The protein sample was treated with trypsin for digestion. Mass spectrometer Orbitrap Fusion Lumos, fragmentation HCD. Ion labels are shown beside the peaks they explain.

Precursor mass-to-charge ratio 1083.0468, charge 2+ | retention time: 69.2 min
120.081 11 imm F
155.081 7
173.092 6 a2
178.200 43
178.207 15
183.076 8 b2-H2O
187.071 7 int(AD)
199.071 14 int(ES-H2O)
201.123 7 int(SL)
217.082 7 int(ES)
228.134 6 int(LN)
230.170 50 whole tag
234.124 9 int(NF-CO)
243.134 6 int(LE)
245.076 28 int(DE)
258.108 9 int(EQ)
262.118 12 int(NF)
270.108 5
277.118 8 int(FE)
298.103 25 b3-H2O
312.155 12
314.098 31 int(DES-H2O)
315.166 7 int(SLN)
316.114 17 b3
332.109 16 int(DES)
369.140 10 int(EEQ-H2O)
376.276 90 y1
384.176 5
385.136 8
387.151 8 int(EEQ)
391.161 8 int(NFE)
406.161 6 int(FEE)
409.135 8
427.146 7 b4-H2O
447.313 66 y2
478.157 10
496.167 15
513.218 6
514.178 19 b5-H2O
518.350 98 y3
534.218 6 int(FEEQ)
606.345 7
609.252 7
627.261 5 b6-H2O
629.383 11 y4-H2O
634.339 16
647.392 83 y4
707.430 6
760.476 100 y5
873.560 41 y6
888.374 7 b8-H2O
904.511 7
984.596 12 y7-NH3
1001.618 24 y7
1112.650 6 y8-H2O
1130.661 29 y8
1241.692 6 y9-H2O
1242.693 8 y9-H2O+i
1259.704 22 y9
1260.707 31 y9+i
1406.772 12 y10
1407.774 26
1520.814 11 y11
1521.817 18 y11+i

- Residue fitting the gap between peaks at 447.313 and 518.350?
  The match is alanine (A): gap 71.037, residue mass 71.037.

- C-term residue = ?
  Lysine, K.

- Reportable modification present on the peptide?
  Yes. To be listed: a TMT 6/10/11-plex tag on K17.

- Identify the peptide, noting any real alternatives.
  - EADESLNFEEQILEAAK[+229.1629], probability 0.99

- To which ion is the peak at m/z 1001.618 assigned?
  At m/z 1001.618: y7, corresponding to the last 7 residues (QILEAAK), charge 1+.

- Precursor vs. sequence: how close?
  That is an error of +2.4 ppm, since the calculated m/z is 1083.0442.